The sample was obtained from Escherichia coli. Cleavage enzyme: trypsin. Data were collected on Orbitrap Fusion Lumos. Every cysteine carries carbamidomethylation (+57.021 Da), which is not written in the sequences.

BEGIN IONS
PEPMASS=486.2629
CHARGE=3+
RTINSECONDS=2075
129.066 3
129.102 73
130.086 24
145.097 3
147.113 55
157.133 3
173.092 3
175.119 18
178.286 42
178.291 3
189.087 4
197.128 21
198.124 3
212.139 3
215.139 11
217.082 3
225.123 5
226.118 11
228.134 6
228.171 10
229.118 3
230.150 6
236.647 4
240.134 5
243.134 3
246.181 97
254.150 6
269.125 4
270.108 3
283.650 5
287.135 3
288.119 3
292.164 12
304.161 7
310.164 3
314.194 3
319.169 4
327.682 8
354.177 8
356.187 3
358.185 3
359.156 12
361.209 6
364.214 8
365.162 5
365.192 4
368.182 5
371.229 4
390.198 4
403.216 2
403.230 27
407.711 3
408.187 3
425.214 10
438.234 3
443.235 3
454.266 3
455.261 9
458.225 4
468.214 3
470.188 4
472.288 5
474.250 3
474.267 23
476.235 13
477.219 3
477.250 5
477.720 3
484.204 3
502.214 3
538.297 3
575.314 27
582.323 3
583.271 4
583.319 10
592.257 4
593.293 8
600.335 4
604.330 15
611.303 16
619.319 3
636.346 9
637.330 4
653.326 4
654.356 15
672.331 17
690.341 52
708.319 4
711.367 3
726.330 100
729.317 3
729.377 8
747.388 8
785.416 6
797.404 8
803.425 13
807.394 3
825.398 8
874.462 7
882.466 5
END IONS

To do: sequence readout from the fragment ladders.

Taking the precursor at m/z 486.2629 with its charge of 3+, we get a neutral mass of 1455.767 Da.

From the C-terminus, the y series, with water plus one proton (19.018) as its origin:
y1 175.119: +156.101 = R
y2 304.161: +129.042 = E
y3 403.230: +99.069 = V
y4 474.267: +71.037 = A
y5 575.314: +101.047 = T
y6 690.341: +115.027 = D
y7 803.425: +113.084 = L/I
y8 874.462: +71.037 = A
How far from the last y ion to MH+? 582.31 = an unresolved gap

b series from the N-terminal end, starting value H+ (1.007):
b2 230.150: +229.143 = a gap that fits K + T (order open)
b4 455.261: +225.111 = a gap that fits P + Q (order open)
b5 583.319: +128.058 = Q
b6 654.356: +71.037 = A
b8 882.466: +228.110 = a gap that fits D + L/I, or E + V, or M + P (order open)

Combined: [gap 229.143][gap 225.111]QALDTAVER. These steps give only the mass of each gap. L = Leu or Ile.

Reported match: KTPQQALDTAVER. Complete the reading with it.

- KT: calculated 229.143, observed 229.143
- PQ: calculated 225.111, observed 225.111
Peptide mass: 1455.768 Da (calculated).

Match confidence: very strong
Annotated peaks: y6 = 690.341 | y5 = 575.314 | y3 = 403.230 | y4 = 474.267 | y1 = 175.119 | y6-H2O = 672.331 | b6 = 654.356 | y7 = 803.425 | b5(2+) = 292.164 | b5 = 583.319 | internal PQQA = 425.214 | b6-H2O = 636.346 | b4 = 455.261 | b6(2+) = 327.682 | internal PQQ = 354.177 | y8 = 874.462 | y2 = 304.161 | b4(2+) = 228.134 | y7-H2O = 785.416 | b2 = 230.150 | b5-NH3(2+) = 283.650 | b8 = 882.466 | b6-NH3 = 637.330 | b6-NH3(2+) = 319.169 | internal PQQALD = 653.326 | internal DTA-H2O = 270.108 | b2-H2O = 212.139 | b4-NH3 = 438.234 | internal PQQAL = 538.297 | y2-NH3 = 287.135 | internal DTA = 288.119